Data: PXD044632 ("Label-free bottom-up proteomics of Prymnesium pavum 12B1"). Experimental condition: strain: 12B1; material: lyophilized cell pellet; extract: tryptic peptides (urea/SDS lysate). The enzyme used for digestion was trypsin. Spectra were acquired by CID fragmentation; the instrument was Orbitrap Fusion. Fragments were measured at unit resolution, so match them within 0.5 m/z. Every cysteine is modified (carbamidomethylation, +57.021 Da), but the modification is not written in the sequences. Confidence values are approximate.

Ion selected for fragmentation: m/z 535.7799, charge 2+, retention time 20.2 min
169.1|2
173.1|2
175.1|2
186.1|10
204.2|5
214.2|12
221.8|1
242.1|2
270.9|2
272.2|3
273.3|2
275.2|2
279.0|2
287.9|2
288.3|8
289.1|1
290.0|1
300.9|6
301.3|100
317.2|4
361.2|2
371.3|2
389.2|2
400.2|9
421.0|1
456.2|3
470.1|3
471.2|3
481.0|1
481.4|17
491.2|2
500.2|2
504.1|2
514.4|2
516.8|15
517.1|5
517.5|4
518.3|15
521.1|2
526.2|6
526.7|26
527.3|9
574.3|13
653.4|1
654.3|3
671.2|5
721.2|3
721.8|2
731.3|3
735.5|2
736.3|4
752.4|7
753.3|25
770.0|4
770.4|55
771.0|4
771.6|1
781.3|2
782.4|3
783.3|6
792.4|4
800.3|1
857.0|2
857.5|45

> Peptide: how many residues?
It contains 12 residues.

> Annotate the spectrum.
186.1,a2 or y2-H2O
204.2,y2
214.2,b2
301.3,y3
400.2,y4
471.2,y5
526.7,parent-H2O++
654.3,b8-NH3
671.2,b8
752.4,b9-H2O
753.3,b9-NH3
770.4,b9
782.4,y9-H2O
857.5,y10

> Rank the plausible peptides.
1. NVGGSNAAVPGK	firm, 99%

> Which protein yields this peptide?
PDZ domain-containing protein (AB1Y20_011734, A0AB34IK91), residues 107 to 118.

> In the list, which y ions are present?
y2, y3, y4, y5 and y10.

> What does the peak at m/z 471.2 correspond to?
At m/z 471.2 the ion is y5, which denotes the last 5 residues (AVPGK), charge 1+.

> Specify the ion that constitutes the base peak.
Ion: y3. m/z: 301.3. Corresponds to the last 3 residues (PGK), charge 1+.